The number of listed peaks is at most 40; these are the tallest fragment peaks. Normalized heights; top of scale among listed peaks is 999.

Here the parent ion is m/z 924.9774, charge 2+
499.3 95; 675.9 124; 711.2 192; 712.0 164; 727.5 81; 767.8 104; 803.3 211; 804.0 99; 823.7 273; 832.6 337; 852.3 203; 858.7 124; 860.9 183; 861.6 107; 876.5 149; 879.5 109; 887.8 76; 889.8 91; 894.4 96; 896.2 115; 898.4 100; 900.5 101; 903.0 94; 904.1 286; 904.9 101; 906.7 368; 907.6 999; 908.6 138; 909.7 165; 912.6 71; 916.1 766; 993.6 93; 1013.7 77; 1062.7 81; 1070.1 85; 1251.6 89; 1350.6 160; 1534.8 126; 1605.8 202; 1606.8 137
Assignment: NAPAIIFIDELDAIAPK + a potassium ion in place of a proton (+37.956 Da) (site open) (40%)
Explained peaks:
499.3,y(5)
727.5,y(7) or b(7)
832.6,y(15)++
916.1,precursor-H2O++
993.6,b(9)
1251.6,y(11)-H2O
1350.6,b(12)
1534.8,b(14)
1605.8,b(15)
1606.8,b(15) isotope

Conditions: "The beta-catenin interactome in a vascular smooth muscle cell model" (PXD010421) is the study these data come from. The sample derives from Rattus norvegicus. Sample details: strain: A10 (ATCC CRL-1476); material: aortic vascular smooth muscle cells; medium: high glucose DMEM with 10% fetal bovine serum; treatment: anti-beta-catenin antibody pull-down; extract: immunoprecipitate eluate. Digested with trypsin. Mass spectrometer: LTQ Orbitrap Elite. Fragmentation method: CID. Fragment tolerance: 0.5 m/z.